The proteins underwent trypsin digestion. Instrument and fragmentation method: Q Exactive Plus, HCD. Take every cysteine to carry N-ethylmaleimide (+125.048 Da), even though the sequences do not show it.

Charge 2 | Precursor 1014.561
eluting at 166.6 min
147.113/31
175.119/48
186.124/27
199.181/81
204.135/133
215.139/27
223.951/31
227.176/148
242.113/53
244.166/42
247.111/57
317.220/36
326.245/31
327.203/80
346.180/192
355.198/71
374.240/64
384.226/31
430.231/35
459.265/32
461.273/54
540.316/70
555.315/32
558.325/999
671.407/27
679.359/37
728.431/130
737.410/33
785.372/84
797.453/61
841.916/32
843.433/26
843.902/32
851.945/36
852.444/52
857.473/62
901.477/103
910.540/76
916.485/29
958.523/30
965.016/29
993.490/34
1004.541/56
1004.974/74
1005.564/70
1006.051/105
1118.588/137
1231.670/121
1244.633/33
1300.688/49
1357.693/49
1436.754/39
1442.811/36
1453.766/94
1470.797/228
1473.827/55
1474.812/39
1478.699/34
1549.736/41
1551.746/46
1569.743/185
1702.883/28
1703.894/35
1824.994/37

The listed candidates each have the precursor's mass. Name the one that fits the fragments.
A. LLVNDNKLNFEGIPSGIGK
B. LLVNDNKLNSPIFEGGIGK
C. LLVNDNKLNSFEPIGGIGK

A. The counts of b and y ions that match are 25 for A, 19 for B and 19 for C.

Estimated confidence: near certain, 99%
Fragment matches:
ion	m/z
y1	147.11
y2-H2O	186.12
a2	199.18
y2	204.14
b2	227.18
int. PSG	242.11
y3	317.22
b3	326.25
int. LVN	327.20
int. GIPS	355.20
y4	374.24
y5	461.27
y6-H2O	540.32
b5	555.32
y6	558.33
y7	671.41
b12(2+)	679.36
y8	728.43
y14(2+)	737.41
b7	797.45
y16-NH3(2+)	843.43
y16(2+)	851.95
y16(2+) M+1	852.44
y9	857.47
y17(2+)	901.48
b8	910.54
y10	1004.54
precursor-H2O(2+)	1005.56
precursor-NH3(2+)	1006.05
y11	1118.59
y12	1231.67
b11	1300.69
a13	1442.81
b13-NH3	1453.77
b13	1470.80
y16	1702.88
y16 M+1	1703.89
b17	1824.99